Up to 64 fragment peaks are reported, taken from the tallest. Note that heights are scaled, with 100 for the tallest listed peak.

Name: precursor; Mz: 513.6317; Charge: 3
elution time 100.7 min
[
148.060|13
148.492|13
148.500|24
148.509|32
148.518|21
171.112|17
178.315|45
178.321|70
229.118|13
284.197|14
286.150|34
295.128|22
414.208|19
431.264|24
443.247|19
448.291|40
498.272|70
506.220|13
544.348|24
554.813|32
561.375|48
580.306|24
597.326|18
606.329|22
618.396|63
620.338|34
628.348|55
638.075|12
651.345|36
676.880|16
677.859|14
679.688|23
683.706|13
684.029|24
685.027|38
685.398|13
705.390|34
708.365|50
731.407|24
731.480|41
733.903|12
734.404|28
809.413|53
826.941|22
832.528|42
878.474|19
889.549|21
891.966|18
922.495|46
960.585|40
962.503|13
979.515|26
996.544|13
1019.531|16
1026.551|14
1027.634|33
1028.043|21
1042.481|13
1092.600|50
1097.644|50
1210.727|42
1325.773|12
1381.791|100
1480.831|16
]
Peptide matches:
#1 LGLFLGLTGAHINGR - 99%
Mods: none; Chemical formula: C70H115N21O18; Bond coverage: 13 of 14; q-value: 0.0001; Order not shown by the fragments: N13-G14
Fragment annotation: b(2) (171.112), b(3) (284.197), b(4) (431.264), z(4) (443.247), c(4) (448.291), y(10)(2+) (498.272), b(5) (544.348), y(11)(2+) (554.813), c(5) (561.375), z(5) (580.306), c(6) (618.396), z(12)(2+) (620.338), y(12)(2+) (628.348), z(6) (651.345), z(13)(2+) (676.880), z(14)(2+) (705.390), z(7) (708.365), c(7) (731.480), z(8) (809.413), c(8) (832.528), c(9) (889.549), z(9) (922.495), c(10) (960.585), z(10) (979.515), z(11) (1092.600), c(11) (1097.644), c(12) (1210.727), c(14) (1381.791)

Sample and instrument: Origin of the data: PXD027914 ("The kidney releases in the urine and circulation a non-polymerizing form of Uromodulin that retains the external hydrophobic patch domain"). Sample details: organism: Homo sapiens; method: Orbitrap Fusion Lumos, trypsin digest, EThcD. The protease used was trypsin. Peptides were fragmented with EThcD.